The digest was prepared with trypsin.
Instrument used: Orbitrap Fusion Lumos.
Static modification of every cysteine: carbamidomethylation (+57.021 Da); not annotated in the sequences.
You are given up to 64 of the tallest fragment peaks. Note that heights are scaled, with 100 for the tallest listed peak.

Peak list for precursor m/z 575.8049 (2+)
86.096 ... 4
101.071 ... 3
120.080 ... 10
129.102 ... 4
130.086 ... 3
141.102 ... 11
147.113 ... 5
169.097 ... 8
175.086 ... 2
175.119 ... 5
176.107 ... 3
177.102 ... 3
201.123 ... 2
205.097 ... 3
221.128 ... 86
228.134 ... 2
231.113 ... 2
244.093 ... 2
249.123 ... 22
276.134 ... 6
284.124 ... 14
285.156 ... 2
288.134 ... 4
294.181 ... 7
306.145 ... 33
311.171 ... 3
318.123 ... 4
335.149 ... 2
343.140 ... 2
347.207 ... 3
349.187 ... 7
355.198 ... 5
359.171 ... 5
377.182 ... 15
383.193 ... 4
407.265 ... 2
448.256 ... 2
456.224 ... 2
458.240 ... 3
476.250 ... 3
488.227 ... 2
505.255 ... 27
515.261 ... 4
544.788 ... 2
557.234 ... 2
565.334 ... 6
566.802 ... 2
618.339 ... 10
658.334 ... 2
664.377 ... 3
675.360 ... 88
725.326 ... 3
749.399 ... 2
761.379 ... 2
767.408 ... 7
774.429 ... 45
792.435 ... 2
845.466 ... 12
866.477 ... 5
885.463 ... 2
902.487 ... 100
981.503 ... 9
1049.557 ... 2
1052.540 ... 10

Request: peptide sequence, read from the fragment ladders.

Since the precursor at m/z 575.8049 has charge 2+, its neutral mass is 1149.595 Da.

y fragments, read from the C-terminus, starting with one water and one proton (19.018):
y1 175.119: +156.101 = R
y2 335.149: +160.030 = C(+57.02)
y4 505.255: +170.106 = a gap (could be A + V, or G + L/I, in either order)
y5 618.339: +113.084 = L/I
y6 675.360: +57.021 = G
y7 774.429: +99.069 = V
y8 845.466: +71.037 = A
y9 902.487: +57.021 = G
y10 1049.557: +147.070 = F
Between the last y ion and the whole peptide (MH+): 101.05 = T

b ladder, starting at 1.007 for a proton, read from the N-terminus:
b2 249.123: +248.116 = a gap (could be F + T, in either order)
b3 306.145: +57.022 = G
b4 377.182: +71.037 = A
b5 476.250: +99.068 = V

That gives TFGAVGL<gap 170.106>CR; these steps do not settle the rest. Mass does not tell L from I, so L stands for either.

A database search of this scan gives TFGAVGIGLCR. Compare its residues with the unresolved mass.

Gap 170.106 -> GL (170.106)
Total: 1149.596 Da calculated, 1149.595 Da from the precursor.

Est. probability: 0.99
Matched peaks: [(86.096, "imm. L/I"), (120.080, "imm. F"), (175.119, "y1+"), (177.102, "FG-CO internal"), (205.097, "FG internal"), (221.128, "a2+"), (228.134, "GAV internal"), (231.113, "b2-H2O+"), (249.123, "b2+"), (276.134, "FGA internal"), (285.156, "GAVG internal"), (288.134, "b3-H2O+"), (306.145, "b3+"), (318.123, "y2-NH3+"), (335.149, "y2+"), (349.187, "a4+"), (359.171, "b4-H2O+"), (377.182, "b4+"), (448.256, "a5+"), (458.240, "b5-H2O+"), (476.250, "b5+"), (488.227, "y4-NH3+"), (505.255, "y4+"), (515.261, "b6-H2O+"), (566.802, "precursor-H2O++"), (618.339, "y5+"), (658.334, "y6-NH3+"), (675.360, "y6+"), (774.429, "y7+"), (845.466, "y8+"), (885.463, "y9-NH3+"), (902.487, "y9+"), (1049.557, "y10+")]